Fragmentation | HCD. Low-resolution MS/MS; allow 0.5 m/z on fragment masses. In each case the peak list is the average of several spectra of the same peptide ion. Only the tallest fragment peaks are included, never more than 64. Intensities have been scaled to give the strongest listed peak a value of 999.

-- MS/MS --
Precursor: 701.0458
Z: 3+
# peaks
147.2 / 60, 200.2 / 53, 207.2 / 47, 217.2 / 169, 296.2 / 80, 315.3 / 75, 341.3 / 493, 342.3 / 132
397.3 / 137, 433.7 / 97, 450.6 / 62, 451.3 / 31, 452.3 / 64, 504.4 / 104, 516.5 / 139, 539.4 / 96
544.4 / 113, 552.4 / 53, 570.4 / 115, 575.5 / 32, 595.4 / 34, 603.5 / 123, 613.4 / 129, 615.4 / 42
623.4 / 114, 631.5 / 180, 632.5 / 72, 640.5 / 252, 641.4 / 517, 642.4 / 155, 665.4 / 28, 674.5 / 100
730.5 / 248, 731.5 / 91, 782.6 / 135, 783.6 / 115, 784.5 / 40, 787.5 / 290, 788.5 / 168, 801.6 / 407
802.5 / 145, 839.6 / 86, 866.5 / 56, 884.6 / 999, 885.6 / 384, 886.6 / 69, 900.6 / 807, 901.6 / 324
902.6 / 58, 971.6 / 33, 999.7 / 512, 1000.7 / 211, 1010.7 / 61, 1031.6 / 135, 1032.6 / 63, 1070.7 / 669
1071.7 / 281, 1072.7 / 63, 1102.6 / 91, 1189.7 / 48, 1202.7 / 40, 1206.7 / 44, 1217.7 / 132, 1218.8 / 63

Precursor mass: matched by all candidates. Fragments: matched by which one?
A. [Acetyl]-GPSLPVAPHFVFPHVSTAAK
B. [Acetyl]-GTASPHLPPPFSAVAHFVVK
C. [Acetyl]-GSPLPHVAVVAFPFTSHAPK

Option: C; peptide: [Acetyl]-GSPLPHVAVVAFPFTSHAPK.

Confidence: secure
Annotated peaks: 884.6 (y8), 900.6 (b9), 1070.7 (b11), 999.7 (b10), 801.6 (b8), 885.6 (y8 iso1), 901.6 (b9 iso1), 787.5 (y7), 1071.7 (b11 iso1), 640.5 (y6), 730.5 (b7), 1000.7 (b10 iso1), 631.5 (b6), 788.5 (y7 iso1), 802.5 (b8 iso1), 516.5 (y9^2+), 397.3 (b4), 1031.6 (y9), 1217.7 (b12), 613.4 (b6-H2O), 623.4 (y6-NH3), 539.4 (y5), 1102.6 (y10), 315.3 (y3), 632.5 (b6 iso1), 452.3 (y4), 1218.8 (b12 iso1), 1032.6 (y9 iso1), 147.2 (y1), 866.5 (y8-H2O)